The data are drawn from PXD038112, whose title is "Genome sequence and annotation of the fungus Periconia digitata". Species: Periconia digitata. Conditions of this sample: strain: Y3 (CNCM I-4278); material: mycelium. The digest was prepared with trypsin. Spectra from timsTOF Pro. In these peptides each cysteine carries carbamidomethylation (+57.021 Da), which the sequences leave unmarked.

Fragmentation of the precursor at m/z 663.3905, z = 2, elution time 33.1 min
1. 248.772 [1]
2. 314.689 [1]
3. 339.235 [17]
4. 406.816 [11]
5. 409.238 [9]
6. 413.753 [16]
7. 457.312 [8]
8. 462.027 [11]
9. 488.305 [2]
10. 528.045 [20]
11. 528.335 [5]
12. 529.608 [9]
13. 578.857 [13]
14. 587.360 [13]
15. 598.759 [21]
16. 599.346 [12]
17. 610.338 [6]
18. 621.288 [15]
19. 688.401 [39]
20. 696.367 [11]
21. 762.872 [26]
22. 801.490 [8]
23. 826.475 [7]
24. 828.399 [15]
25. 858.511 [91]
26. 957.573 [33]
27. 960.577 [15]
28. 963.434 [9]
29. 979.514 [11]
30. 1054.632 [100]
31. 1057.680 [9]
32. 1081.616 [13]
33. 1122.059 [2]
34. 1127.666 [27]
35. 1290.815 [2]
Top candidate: VATPVGLMTPIVK
Match confidence: 0.90
Modified residues: none; Molecular formula: C61H108N14O16S; Calculated monoisotopic mass: 1324.7788 Da; Precursor error: -9.3 ppm; Matched intensity: 45%; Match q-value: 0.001; From protein: Acetyltransferase component of pyruvate dehydrogenase complex (PDIGIT_LOCUS283, A0A9W4U2Q0); Taxon: Periconia digitata; Observed mass: 1324.766 Da; Peptide ends: one end was not made by the enzyme
Assignments: 688.401 y6 | 801.490 y7 | 858.511 y8 | 957.573 y9 | 1054.632 y10